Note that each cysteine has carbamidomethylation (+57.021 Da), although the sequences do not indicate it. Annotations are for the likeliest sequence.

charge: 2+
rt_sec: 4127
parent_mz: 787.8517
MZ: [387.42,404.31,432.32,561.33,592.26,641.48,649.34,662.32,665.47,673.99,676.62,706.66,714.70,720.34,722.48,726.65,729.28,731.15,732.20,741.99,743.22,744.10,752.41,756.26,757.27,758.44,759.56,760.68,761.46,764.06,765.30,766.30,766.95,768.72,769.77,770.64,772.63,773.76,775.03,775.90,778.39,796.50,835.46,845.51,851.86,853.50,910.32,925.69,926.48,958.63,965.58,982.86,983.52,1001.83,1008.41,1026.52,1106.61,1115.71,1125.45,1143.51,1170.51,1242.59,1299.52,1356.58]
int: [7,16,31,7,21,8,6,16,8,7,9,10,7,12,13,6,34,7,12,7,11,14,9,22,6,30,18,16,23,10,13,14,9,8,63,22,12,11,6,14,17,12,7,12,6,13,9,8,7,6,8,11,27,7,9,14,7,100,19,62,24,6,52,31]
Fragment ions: 404.31 is a5; 432.32 is b5; 592.26 is b6; 649.34 is b7; 665.47 is y6; 722.48 is y7; 778.39 is b8-H2O; 796.50 is b8; 835.46 is b9-H2O; 853.50 is b9; 910.32 is b10; 965.58 is y10-H2O; 983.52 is y10; 1125.45 is y11-H2O; 1143.51 is y11; 1170.51 is b12; 1242.59 is y12; 1299.52 is y13; 1356.58 is b14
Best candidate: GFAGVCGFGGPYGETV (confidence 99%)
Formula: C71H99N17O22S | Share of listed intensity explained: 37% | Species: Homo sapiens | Residues whose order the peaks leave open: G1-A3, P11-Y12, G13-E14, T15-V16

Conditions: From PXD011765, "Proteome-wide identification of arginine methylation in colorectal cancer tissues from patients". The specimen is from Homo sapiens. Pooled tumour tissue lysed in urea, reduced, alkylated, trypsin digested, C18 desalted; PTMScan MMA or ADMA motif antibody enrichment; nanoLC C18 120-min gradient, LTQ Orbitrap Velos top-20 data-dependent CID. The sample: material: colon tumour tissue, pooled from 10 patients; clinical group: colorectal cancer stage II and III. enzyme=trypsin. Mass spectrometer: LTQ Orbitrap Velos. Fragmentation method: CID. Fragment tolerance: 0.5 m/z.